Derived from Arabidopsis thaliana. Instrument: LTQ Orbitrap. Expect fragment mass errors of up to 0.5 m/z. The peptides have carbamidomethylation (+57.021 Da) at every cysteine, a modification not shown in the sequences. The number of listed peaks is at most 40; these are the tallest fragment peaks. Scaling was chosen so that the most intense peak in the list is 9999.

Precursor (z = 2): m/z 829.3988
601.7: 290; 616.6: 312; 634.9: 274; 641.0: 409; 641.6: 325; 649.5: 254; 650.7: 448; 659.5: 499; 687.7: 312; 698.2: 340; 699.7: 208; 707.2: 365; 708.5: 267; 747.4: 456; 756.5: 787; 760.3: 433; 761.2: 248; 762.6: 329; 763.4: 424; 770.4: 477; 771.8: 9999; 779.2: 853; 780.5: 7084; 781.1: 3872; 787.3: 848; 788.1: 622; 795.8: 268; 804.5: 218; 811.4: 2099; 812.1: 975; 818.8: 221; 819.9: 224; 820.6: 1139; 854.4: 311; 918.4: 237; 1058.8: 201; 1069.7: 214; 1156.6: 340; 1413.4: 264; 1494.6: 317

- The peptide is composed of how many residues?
  14 residues.

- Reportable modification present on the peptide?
  Yes. To be listed: phosphorylation on S8.

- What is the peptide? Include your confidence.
  1. EIMQSSKS[Phospho]AQELVK - 98%

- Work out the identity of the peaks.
  y5	616.6
y6	687.7
y12 2+	708.5
y7-H3PO4	756.5
precursor-H3PO4 2+	780.5
b7-NH3	787.3
b7	804.5
precursor-H2O 2+	820.6
y7	854.4
y10-H3PO4	1058.8
y9	1069.7
y10	1156.6

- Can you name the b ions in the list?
  b7.

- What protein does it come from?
  Phosphoenolpyruvate carboxylase 3 (PPC3, Q84VW9), residues 925 to 938.

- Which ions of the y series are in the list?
  y5, y6, y7, y9, y10 and y12.

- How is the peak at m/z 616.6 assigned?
  The peak at m/z 616.6 is y5: the last 5 residues (QELVK), charge 1+.